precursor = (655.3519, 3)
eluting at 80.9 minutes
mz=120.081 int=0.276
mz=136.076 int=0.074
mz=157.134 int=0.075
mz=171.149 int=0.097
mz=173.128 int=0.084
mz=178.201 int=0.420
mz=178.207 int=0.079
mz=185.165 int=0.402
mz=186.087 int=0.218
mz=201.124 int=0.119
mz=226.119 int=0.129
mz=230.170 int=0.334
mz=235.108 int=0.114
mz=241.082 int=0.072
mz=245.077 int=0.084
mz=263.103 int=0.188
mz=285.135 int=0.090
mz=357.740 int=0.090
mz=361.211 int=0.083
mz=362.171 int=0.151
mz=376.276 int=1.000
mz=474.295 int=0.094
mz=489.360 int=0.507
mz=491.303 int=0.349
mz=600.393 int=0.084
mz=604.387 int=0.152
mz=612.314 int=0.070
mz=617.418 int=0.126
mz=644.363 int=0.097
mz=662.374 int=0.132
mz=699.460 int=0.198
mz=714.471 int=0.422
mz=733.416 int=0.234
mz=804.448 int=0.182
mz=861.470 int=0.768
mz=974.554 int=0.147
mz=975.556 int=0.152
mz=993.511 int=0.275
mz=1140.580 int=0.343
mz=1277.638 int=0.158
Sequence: LVDFVIHFMEEIDK(tmt) (confident, 99%)
Calculated mass: 1963.0328 Da
Error: +0.6 ppm
Share of listed intensity explained: 40%
Bond coverage: 6 of 13
Source protein: Actin-related protein 2/3 complex subunit 4 (Arpc4, P59999)
Location: 131-144
Order not shown by the fragments: L1-I6, M9-E11
Annotation: y1 = 376.28; y2 = 491.30; y3 = 604.39; y6 = 993.51; y7 = 1140.58; y8 = 1277.64; a2 = 185.17; int(VDF) = 362.17; imm(F) = 120.08; tag ion = 230.17

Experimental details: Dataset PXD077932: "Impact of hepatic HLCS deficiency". Source species: Mus musculus. Experimental condition: run type: fraction series; material: liver; genotype: Hlcs floxed; time: 24 h fasted; tmt mix: eGFP-injected control and iCre-injected Hlcs liver knockout; fraction: 8. Proteins were subjected to digestion with trypsin. Note that the data were acquired on Orbitrap Fusion Lumos with HCD fragmentation.